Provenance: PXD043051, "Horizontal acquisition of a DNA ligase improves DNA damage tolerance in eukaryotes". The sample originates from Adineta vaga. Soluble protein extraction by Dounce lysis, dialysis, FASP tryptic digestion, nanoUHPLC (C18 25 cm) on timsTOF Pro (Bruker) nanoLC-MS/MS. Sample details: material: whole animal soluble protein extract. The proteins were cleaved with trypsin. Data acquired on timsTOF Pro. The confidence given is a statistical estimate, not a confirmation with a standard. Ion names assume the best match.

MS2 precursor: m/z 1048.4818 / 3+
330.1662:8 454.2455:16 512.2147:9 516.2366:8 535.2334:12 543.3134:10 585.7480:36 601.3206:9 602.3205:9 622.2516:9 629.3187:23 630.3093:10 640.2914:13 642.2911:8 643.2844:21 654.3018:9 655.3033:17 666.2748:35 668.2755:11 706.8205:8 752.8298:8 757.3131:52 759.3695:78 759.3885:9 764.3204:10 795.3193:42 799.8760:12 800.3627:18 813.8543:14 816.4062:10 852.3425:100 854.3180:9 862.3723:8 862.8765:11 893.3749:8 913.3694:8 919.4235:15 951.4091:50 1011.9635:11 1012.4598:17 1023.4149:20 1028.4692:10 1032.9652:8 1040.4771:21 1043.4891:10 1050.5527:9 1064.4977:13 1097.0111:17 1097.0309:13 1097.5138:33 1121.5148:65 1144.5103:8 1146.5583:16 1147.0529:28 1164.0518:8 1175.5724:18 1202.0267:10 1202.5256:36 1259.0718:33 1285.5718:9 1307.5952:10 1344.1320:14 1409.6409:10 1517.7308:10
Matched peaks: 454.2455 is internal PIWG, 512.2147 is b7++, 535.2334 is y5, 585.7480 is b8++, 642.2911 is b9++, 654.3018 is y12++, 666.2748 is y6, 757.3131 is b11++, 759.3695 is y14++, 764.3204 is b5, 795.3193 is y7, 813.8543 is b12++, 852.3425 is y8, 862.3723 is b13++, 862.8765 is b13++ iso1, 951.4091 is y9, 1011.9635 is b15++, 1012.4598 is b15++ iso1, 1023.4149 is b7, 1040.4771 is b16++, 1064.4977 is y10, 1097.0111 is b17++, 1097.5138 is b17++ iso1, 1121.5148 is y11, 1146.5583 is b18++, 1147.0529 is b18++ iso1, 1307.5952 is y12, 1517.7308 is y14
Rank 1: NHYWYQMFIDDLPIWGIVGEMDESGK
Estimated probability: 0.99
Other contenders: n/a
Monoisotopic mass: 3142.4205 Da; Precursor mass error: +1.0 ppm; Matched intensity: 63%; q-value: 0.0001; Precursor neutral mass: 3142.424 Da; Residues whose order the peaks leave open: N1-Y5, Q6-M7, D22-K26